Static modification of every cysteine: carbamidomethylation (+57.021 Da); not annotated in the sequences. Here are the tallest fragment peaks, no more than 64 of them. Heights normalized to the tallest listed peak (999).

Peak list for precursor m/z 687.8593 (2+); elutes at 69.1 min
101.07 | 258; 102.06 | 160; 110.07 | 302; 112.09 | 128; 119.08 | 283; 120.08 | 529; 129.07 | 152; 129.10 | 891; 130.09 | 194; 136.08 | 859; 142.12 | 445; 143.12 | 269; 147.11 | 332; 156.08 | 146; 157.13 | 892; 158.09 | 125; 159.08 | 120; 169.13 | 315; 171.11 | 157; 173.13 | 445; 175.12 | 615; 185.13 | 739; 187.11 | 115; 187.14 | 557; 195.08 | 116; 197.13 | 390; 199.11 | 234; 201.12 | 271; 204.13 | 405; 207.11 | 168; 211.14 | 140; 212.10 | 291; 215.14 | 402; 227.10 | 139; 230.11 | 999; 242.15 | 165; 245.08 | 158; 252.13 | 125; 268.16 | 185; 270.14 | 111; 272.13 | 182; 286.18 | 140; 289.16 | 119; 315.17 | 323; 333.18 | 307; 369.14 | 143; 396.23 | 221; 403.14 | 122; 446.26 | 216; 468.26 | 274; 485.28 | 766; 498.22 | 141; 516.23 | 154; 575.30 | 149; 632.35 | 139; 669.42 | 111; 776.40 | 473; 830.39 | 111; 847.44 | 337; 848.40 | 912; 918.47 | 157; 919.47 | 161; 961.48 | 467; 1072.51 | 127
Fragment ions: 101.07 is Imm-Q; 102.06 is Imm-E; 129.10 is y_1-H2O; 130.09 is y_1-NH3; 147.11 is y_1; 157.13 is a_2; 185.13 is b_2; 187.11 is y_2-NH3; 204.13 is y_2; 268.16 is b_3-H2O; 286.18 is b_3; 315.17 is y_3-H2O; 333.18 is y_3; 396.23 is b_4-H2O; 403.14 is int. GTDE; 446.26 is y_4; 575.30 is y_5; 830.39 is y_8-H2O; 848.40 is y_8; 961.48 is y_9; 1072.51 is y_10-NH3
Likeliest peptide: ALTQIGTDELEGK, 0.99
Chemical formula: C58H99N15O23
Calculated mass: 1373.7038 Da
Explained intensity: 37%
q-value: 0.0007
Measured neutral mass: 1373.704 Da
Peptide ends: one end was not made by the enzyme
Stretches of unproven order: A1-L2, G6-D8

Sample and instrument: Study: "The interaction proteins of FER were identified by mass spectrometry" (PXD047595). The sample comes from Arabidopsis thaliana. The protein sample was treated with trypsin for digestion. Precursors were fragmented using HCD; instrument: Q Exactive Plus.